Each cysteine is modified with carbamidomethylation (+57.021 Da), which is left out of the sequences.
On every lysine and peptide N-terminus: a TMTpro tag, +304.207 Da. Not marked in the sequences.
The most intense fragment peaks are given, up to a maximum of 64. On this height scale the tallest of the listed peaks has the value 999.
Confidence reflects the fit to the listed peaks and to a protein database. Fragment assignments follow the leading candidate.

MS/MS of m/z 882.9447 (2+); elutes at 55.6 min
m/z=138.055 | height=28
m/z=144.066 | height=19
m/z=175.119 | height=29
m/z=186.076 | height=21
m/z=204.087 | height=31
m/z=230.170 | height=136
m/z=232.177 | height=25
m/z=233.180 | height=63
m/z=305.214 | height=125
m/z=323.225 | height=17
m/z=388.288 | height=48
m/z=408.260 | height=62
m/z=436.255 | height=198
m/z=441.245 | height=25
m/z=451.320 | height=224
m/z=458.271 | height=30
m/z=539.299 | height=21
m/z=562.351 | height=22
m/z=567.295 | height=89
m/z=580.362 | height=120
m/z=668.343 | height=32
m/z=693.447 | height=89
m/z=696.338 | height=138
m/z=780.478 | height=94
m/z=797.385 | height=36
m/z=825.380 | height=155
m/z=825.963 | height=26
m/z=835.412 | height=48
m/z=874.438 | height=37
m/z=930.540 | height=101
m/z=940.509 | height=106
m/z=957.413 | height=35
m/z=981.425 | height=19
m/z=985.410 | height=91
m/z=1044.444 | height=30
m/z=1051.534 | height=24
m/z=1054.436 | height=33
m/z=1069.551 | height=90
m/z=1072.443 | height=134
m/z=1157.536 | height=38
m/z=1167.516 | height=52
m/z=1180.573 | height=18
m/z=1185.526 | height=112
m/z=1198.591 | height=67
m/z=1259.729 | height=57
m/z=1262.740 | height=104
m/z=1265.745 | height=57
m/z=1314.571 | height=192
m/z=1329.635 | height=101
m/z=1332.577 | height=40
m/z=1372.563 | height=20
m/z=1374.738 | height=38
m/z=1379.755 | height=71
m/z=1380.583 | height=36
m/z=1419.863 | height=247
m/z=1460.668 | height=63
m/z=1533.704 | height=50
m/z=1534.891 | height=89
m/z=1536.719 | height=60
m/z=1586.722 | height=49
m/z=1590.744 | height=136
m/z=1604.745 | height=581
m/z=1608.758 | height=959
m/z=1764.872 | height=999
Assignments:
tag ion 305.214
a1 408.260
b1 436.255
y1 451.320
a2 539.299
y2-18 562.351
b2 567.295
y2 580.362
a3 668.343
y3 693.447
b3 696.338
y4 780.478
a4 797.385
b4 825.380
precursor-17^2 874.438
y5 940.509
a5 957.413
b5 985.410
a6 1044.444
y6-18 1051.534
b6-18 1054.436
y6 1069.551
b6 1072.443
a7 1157.536
b7-18 1167.516
y7-18 1180.573
b7 1185.526
y7 1198.591
b8 1314.571
y8 1329.635
precursor 1764.872
Best hit: MMEECSLEK 99%
Modified residues: only the fixed ones; Molecular formula: C61[13C]14H127N13[15N]4O24S3; Monoisotopic mass: 1763.8753 Da; Matched intensity: 52%; Bond coverage: 8 of 8; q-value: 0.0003; Taxon: Rattus norvegicus; Observed mass: 1763.875 Da; Order not fixed by the main ion series: none

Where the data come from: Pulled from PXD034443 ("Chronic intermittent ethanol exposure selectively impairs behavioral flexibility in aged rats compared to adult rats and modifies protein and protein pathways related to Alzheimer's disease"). Sample source (organism): Rattus norvegicus. Recorded for this sample: material: hippocampus; time: young adult (8 weeks old at start); tmt mix: ethanol gavage and water gavage rats; fraction: 20. Digested with trypsin. For these measurements the instrument was Q Exactive HF.